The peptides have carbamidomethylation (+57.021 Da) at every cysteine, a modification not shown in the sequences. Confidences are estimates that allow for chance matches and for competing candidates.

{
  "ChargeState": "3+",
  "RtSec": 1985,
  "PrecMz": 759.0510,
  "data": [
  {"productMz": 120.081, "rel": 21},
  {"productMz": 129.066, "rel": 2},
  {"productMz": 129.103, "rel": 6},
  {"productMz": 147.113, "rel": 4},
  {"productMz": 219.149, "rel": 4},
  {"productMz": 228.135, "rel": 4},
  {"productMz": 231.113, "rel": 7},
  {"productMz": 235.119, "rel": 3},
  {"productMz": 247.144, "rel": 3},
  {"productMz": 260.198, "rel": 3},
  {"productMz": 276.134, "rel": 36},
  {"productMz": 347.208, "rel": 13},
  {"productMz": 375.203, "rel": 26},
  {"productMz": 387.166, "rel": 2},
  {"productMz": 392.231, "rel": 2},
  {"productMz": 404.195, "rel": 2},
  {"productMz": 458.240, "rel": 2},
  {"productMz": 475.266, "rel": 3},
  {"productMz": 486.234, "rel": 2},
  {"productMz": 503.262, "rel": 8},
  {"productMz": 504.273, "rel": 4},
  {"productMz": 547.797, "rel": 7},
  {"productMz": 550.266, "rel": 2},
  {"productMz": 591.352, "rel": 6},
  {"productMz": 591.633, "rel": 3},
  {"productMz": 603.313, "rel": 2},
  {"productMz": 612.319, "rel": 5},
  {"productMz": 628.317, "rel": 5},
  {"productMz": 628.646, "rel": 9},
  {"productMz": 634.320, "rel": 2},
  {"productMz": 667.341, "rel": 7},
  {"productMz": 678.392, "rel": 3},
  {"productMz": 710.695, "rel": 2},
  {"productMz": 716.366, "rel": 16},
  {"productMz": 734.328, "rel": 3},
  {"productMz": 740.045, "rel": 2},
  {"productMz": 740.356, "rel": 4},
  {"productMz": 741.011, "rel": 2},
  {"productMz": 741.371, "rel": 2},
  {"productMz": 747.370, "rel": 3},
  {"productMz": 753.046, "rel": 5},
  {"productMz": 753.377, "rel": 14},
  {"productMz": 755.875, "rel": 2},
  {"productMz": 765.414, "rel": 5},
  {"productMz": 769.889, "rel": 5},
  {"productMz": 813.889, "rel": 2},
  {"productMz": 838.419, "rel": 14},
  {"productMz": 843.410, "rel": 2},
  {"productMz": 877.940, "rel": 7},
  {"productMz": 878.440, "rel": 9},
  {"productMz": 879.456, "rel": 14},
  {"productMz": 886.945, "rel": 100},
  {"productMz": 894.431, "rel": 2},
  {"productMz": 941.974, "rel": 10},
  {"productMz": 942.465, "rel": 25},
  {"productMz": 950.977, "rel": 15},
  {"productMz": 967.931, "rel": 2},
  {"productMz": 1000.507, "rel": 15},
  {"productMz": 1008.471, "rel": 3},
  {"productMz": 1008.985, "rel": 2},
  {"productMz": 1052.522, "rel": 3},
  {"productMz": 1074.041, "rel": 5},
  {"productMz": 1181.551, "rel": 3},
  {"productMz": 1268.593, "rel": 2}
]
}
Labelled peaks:
147.113  y1
260.198  y2
591.352  y5
765.414  y7
879.456  y8
547.797  y10 2+
612.319  y11 2+
769.889  y14 2+
838.419  y15 2+
886.945  y16 2+
950.977  y17 2+
1000.507  y18 2+
667.341  y18 3+
1074.041  y19 2+
716.366  y19 3+
740.045  y20 3+
129.066  b2
276.134  b3
375.203  b4
503.262  b5
1052.522  b10
1181.551  b11
1268.593  b12
755.875  b14 2+
1008.471  b19 2+
129.103  y1-H2O
603.313  y11-H2O 2+
877.940  y16-H2O 2+
878.440  y16-NH3 2+
941.974  y17-H2O 2+
942.465  y17-NH3 2+
486.234  b5-NH3
404.195  b8-NH3 2+
347.208  a4
475.266  a5
753.046  precursor-H2O 3+
753.377  precursor-NH3 3+
219.149  int(FV-CO)
228.135  int(VQ)
235.119  int(PH)
247.144  int(FV)
550.266  int(PHSLD)
120.081  imm F
Candidate sequences: {"GAFVQPHSLDESKNSSPSFLK": "high, 99%"}
Calculated mass: 2274.1281 Da
Intensity explained: 87%
Backbone bonds with an ion: 15 of 20
Order not shown by the fragments: S8-D10, P17-F19

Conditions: The sample: run type: standard. The spectra were recorded with HCD fragmentation. The sample consists of synthetic peptides.